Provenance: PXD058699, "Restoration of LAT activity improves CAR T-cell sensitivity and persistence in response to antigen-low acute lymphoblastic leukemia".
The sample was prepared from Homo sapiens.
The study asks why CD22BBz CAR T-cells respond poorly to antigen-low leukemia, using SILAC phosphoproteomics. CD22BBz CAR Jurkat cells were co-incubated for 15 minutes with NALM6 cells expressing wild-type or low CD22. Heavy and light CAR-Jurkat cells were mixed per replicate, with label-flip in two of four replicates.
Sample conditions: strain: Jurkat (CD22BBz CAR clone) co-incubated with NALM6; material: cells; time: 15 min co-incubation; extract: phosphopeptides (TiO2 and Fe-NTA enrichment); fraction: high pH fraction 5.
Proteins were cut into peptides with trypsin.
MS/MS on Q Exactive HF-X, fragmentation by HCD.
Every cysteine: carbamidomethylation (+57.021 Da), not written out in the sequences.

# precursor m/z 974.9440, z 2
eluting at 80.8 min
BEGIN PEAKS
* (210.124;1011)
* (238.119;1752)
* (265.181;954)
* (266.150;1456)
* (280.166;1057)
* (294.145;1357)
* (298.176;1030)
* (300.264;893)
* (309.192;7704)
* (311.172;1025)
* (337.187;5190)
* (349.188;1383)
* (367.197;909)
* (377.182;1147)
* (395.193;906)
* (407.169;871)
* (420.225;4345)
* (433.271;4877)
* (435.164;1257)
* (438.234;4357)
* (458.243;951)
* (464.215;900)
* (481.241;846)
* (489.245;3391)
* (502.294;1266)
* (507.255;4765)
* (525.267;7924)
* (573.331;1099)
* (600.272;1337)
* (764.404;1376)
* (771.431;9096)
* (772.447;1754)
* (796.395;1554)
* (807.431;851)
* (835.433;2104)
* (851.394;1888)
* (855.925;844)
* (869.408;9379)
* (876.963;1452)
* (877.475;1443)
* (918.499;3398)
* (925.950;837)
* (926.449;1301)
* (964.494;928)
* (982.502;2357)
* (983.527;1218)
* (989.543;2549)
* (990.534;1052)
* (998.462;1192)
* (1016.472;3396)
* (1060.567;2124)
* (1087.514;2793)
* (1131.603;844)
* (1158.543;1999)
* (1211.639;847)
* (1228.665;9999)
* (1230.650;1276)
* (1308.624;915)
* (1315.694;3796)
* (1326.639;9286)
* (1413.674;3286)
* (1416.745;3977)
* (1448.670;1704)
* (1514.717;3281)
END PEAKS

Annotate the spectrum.
265.181 → y2 +NK[Label:2H(4)]
433.271 → y4 +PA
600.272 → y5 +S[Phospho]
869.408 → y8 +PTA
1016.472 → y9 +F
1087.514 → y10 +A
1158.543 → y11 +A
1326.639 → y13 +PA
1413.674 → y14 +S
1514.717 → y15 +T
855.925 → y17 2+ +PV
435.164 → b4
502.294 → y5-H3PO4
573.331 → y6-H3PO4
771.431 → y8-H3PO4
851.394 → y8-H2O
918.499 → y9-H3PO4
998.462 → y9-H2O
989.543 → y10-H3PO4
1060.567 → y11-H3PO4
1131.603 → y12-H3PO4
1228.665 → y13-H3PO4
1308.624 → y13-H2O
1315.694 → y14-H3PO4
1416.745 → y15-H3PO4
238.119 → b3-H3PO4
337.187 → b4-H3PO4
438.234 → b5-H3PO4
525.267 → b6-H3PO4
835.433 → b10-H3PO4
982.502 → b11-H3PO4
407.169 → a4
925.950 → prec-H3PO4 2+
280.166 → PVT-H2O internal
298.176 → PVT internal
311.172 → PAAA internal
458.243 → PAAAF internal
926.449 → prec-H3PO4 2+ iso1

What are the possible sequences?
AS[Phospho]PVTSPAAAFPTAS[Phospho]PANK[Label:2H(4)]
Reliability: firm

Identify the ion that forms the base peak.
The signal at m/z 1228.665 corresponds to y13-H3PO4, namely the last 13 residues (PAAAFPTASPANK), charge 1+ after loss of phosphoric acid.